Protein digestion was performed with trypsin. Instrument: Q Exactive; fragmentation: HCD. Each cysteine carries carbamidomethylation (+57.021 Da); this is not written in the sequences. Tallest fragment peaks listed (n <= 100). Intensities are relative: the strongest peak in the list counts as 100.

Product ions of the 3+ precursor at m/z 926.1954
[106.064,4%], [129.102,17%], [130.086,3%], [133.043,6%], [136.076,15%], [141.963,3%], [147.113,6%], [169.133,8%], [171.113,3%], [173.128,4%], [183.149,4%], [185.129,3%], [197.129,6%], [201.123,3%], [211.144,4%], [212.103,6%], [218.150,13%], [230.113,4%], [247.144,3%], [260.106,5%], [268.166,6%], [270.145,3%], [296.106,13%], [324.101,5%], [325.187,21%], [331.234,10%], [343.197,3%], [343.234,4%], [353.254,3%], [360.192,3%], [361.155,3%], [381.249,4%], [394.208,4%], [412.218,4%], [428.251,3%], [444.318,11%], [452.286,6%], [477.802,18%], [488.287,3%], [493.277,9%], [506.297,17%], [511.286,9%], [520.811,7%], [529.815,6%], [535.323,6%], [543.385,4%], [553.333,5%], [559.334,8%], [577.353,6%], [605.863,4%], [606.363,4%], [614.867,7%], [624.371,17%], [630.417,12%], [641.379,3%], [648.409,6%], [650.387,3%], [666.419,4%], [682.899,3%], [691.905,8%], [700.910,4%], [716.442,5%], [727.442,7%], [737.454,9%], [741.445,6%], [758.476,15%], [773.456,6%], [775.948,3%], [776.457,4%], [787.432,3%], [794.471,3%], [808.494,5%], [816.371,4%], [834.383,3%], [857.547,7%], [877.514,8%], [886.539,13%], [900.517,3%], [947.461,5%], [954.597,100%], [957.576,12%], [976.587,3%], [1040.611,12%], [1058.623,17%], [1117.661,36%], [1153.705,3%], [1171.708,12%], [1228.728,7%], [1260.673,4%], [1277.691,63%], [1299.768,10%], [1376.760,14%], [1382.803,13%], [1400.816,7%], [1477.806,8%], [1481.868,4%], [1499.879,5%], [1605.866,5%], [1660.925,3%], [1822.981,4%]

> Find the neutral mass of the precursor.
2775.564 Da, which is the difference m/z − 1.00728 multiplied by 3.

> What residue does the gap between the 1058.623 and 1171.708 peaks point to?
The separation is 113.085, consistent with leucine or isoleucine (L/I) at residue mass 113.084.

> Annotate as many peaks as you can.
| m/z | ion |
|---|---|
| 147.113 | y1 |
| 218.150 | y2 |
| 331.234 | y3 |
| 444.318 | y4 |
| 543.385 | y5 |
| 630.417 | y6 |
| 758.476 | y7 |
| 857.547 | y8 |
| 954.597 | y9 |
| 477.802 | y9^2 |
| 1117.661 | y10 |
| 559.334 | y10^2 |
| 1277.691 | y11 |
| 1376.760 | y12 |
| 1477.806 | y13 |
| 1605.866 | y15 |
| 343.234 | b3 |
| 506.297 | b4 |
| 773.456 | b7 |
| 886.539 | b8 |
| 957.576 | b9 |
| 1058.623 | b10 |
| 529.815 | b10^2 |
| 1171.708 | b11 |
| 1228.728 | b12 |
| 614.867 | b12^2 |
| 1299.768 | b13 |
| 650.387 | b13^2 |
| 1400.816 | b14 |
| 700.910 | b14^2 |
| 1499.879 | b15 |
| 1822.981 | b17 |
| 129.102 | y1-H2O |
| 130.086 | y1-NH3 |
| 201.123 | y2-NH3 |
| 741.445 | y7-NH3 |
| 1260.673 | y11-NH3 |
| 488.287 | b4-H2O |
| 1040.611 | b10-H2O |
| 520.811 | b10-H2O^2 |
| 1153.705 | b11-H2O |
| 577.353 | b11-H2O^2 |
| 605.863 | b12-H2O^2 |
| 641.379 | b13-H2O^2 |
| 1382.803 | b14-H2O |
| 691.905 | b14-H2O^2 |
| 1481.868 | b15-H2O |
| 169.133 | internal PV-CO |
| 171.113 | internal LG |
| 183.149 | internal PL-CO |
| 185.129 | internal LA |
| 197.129 | internal PV |
| 211.144 | internal PL |
| 212.103 | internal GAT-H2O |
| 230.113 | internal GAT |
| 260.106 | internal VC |
| 268.166 | internal PLG |
| 296.106 | internal CY-CO |
| 324.101 | internal CY |
| 325.187 | internal PVQ |
| 343.197 | internal GLAT |
| 360.192 | internal YPV |
| 361.155 | internal TVC |
| 381.249 | internal PLGL |
| 412.218 | internal PVQS |
| 428.251 | internal QSVI |
| 452.286 | internal PLGLA |
| 511.286 | internal PVQSV |
| 553.333 | internal PLGLAT |
| 624.371 | internal PVQSVI |
| 133.043 | imm. C(cam) |
| 136.076 | imm. Y |
| 606.363 | b12-H2O^2 isotope |

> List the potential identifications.
KITYPLGLATLGATVCYPVQSVIIAK
Confidence: secure

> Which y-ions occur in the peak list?
y1, y2, y3, y4, y5, y6, y7, y8, y9, y10, y11, y12, y13 and y15.

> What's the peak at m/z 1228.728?
m/z: 1228.728 | Ion: b12 | Description: the first 12 residues (KITYPLGLATLG), charge 1+